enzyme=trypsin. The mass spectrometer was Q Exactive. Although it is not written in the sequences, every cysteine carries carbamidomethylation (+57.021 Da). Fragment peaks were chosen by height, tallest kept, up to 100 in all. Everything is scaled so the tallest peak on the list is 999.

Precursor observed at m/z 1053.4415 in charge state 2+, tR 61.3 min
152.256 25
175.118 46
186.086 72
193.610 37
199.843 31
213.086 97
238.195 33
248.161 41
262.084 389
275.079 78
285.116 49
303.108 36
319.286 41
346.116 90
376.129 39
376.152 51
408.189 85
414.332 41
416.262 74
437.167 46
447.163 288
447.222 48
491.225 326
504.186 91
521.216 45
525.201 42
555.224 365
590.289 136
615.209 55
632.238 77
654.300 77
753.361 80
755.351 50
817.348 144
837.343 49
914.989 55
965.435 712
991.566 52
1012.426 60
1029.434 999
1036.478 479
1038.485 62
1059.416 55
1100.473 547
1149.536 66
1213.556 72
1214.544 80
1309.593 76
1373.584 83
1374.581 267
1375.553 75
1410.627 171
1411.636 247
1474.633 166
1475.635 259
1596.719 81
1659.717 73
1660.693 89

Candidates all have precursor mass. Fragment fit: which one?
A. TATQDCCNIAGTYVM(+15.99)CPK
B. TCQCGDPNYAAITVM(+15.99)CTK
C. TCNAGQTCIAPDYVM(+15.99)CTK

C, i.e. TCNAGQTCIAPDYVM(+15.99)CTK.

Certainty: confident
Peak labels: 248.161 is y2+ +TK | 408.189 is y3+ +C | 555.224 is y4+ +M(+15.99) | 654.300 is y5+ +V | 817.348 is y6+ +Y | 1029.434 is y8+ +PD | 1100.473 is y9+ +A | 1213.556 is y10+ +I | 1373.584 is y11+ +C | 1474.633 is y12+ +T | 1659.717 is y14+ +GQ | 262.084 is b2+ +TC | 376.129 is b3+ +N | 447.163 is b4+ +A | 504.186 is b5+ +G | 632.238 is b6+ +Q | 491.225 is y4-CH4SO+ | 753.361 is y6-CH4SO+ | 965.435 is y8-CH4SO+ | 1036.478 is y9-CH4SO+ | 1309.593 is y11-CH4SO+ | 1410.627 is y12-CH4SO+ | 615.209 is b6-NH3+ | 186.086 is int NA | 213.086 is int PD | 275.079 is int CN | 346.116 is int CNA | 376.152 is int PDY | 525.201 is int DYVM(+15.99) | 1411.636 is y12-CH4SO+ 13C | 1475.635 is y12+ 13C